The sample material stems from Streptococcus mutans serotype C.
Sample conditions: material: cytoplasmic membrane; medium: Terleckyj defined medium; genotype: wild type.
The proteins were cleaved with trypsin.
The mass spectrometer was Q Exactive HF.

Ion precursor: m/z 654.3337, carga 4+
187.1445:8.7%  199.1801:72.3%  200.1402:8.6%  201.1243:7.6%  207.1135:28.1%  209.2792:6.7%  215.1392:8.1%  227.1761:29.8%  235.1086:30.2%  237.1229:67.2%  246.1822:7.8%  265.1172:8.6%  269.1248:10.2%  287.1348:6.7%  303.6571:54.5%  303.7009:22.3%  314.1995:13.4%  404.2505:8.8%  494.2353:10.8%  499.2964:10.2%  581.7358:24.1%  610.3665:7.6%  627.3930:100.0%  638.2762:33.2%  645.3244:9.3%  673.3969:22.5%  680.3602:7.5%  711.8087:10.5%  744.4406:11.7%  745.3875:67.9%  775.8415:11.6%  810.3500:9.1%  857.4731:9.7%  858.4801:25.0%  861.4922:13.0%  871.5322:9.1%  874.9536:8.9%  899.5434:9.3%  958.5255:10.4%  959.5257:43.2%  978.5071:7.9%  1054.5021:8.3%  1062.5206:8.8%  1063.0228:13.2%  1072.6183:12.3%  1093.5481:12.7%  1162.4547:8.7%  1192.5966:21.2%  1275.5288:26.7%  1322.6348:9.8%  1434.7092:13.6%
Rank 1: ILTYNNFGEKLESDESFPIRNK, 0.90
Backbone bonds with an ion: 7 of 21; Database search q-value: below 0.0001; From protein: DUF4071 domain-containing protein (SMU_606, Q8DV93); Measured neutral mass: 2613.306 Da
Labelled peaks: y5 (627.3930); a2 (199.1801); b2 (227.1761); y10 (1192.5966); y12 (1434.7092); y5^2+ (314.1995); y18^2+ iso1 (1063.0228); y7 (861.4922); y15^2+ (874.9536); y18^2+ (1062.5206); y5-NH3 (610.3665)